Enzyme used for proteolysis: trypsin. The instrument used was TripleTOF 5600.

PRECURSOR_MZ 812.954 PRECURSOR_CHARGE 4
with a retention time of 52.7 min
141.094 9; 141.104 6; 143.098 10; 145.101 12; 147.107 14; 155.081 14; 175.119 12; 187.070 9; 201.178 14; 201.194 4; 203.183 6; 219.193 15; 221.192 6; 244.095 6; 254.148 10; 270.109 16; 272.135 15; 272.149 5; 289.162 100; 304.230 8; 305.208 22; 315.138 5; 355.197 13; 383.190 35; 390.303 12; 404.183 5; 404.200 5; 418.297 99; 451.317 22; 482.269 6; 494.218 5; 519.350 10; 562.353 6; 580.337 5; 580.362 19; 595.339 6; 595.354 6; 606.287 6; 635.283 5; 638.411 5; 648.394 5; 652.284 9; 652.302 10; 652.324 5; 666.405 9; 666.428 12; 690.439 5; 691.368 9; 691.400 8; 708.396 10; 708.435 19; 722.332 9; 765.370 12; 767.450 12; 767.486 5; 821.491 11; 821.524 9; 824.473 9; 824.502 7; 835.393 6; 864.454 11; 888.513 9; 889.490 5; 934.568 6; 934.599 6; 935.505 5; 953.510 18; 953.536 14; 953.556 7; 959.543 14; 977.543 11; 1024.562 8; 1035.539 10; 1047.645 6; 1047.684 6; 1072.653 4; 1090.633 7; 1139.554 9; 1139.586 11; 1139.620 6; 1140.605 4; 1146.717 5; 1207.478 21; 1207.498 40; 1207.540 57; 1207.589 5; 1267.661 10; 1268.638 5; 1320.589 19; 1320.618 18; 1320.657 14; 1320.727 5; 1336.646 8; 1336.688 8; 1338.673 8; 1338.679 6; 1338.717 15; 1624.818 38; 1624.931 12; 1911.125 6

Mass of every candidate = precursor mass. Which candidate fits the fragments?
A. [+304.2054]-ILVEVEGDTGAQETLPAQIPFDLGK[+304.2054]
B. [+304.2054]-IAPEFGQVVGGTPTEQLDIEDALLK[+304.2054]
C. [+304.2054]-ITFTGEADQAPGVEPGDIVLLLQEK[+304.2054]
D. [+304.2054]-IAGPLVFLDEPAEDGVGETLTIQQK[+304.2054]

The answer is C.

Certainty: very strong
Explained peaks: 254.148 = int. PGV; 270.109 = int. PGD; 383.190 = int. PGVE; 390.303 = a1; 418.297 = b1; 451.317 = y1; 519.350 = b2; 562.353 = y2-H2O; 580.362 = y2; 638.411 = a3; 648.394 = b3-H2O; 666.405 = b3; 691.400 = y3-NH3; 767.450 = b4; 821.491 = y4; 824.473 = b5; 934.599 = y5; 935.505 = b6-H2O; 953.536 = b6; 1024.562 = b7; 1047.684 = y6; 1139.586 = b8; 1139.620 = y19-H2O++; 1267.661 = b9; 1320.657 = b10-H2O; 1338.679 = b10; 1911.125 = y15